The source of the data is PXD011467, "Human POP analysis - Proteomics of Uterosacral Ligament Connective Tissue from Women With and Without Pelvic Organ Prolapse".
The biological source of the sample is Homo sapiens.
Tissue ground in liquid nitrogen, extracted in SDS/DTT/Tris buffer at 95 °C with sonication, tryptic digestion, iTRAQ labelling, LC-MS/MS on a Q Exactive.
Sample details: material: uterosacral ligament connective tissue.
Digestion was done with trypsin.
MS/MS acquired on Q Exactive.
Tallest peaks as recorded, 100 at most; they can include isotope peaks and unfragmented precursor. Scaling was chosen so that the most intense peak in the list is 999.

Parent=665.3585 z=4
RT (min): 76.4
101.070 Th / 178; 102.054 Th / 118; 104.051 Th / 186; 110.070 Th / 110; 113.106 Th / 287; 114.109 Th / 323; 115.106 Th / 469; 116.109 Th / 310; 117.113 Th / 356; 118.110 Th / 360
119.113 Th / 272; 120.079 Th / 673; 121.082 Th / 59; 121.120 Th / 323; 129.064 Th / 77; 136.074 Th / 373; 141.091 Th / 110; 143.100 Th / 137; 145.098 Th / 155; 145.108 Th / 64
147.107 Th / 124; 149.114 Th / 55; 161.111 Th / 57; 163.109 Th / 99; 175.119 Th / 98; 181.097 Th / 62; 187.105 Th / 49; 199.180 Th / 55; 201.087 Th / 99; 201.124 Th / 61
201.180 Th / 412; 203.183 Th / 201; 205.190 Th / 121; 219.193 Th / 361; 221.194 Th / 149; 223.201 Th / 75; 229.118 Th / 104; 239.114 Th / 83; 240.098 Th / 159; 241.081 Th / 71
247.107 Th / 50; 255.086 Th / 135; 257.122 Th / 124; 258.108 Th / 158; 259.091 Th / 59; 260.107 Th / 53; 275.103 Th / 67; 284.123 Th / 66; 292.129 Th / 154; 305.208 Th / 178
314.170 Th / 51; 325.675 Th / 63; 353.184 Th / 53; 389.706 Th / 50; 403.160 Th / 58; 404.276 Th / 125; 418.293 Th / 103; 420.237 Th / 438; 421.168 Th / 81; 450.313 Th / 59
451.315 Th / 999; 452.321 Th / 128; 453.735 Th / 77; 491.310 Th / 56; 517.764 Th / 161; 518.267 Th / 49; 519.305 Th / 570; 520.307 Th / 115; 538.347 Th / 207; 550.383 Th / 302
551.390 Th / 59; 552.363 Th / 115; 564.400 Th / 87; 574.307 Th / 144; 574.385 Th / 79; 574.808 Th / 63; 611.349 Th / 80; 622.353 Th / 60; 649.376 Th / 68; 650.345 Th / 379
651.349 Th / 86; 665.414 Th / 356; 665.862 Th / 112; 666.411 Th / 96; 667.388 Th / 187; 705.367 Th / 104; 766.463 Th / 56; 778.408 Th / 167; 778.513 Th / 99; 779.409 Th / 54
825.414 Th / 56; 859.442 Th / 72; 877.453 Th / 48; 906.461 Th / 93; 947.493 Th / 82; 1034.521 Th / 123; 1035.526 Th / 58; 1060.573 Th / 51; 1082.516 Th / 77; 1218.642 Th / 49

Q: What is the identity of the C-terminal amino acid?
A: Lysine (K).

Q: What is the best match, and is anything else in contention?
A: (itraq8)-DVMQQQLAEYQELLDVK(itraq8) [99%]

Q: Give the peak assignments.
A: 451.315 y1 +K(itraq8), 550.383 y2 +V, 420.237 b1 +(itraq8)-D, 519.305 b2 +V, 650.345 b3 +M, 778.408 b4 +Q, 906.461 b5 +Q, 1034.521 b6 +Q, 1218.642 b8 +LA, 491.310 a2, 622.353 a3, 314.170 internal LAE, 403.160 internal EYQ-H2O, 421.168 internal EYQ, 101.070 immonium Q, 102.054 immonium E, 104.051 immonium M, 136.074 immonium Y, 113.106 tag reporter, 114.109 tag reporter, 115.106 tag reporter, 116.109 tag reporter, 117.113 tag reporter, 118.110 tag reporter, 119.113 tag reporter, 121.120 tag reporter, 452.321 y1 13C, 520.307 b2 13C, 551.390 y2 13C, 651.349 b3 13C, 779.409 b4 13C, 1035.526 b6 13C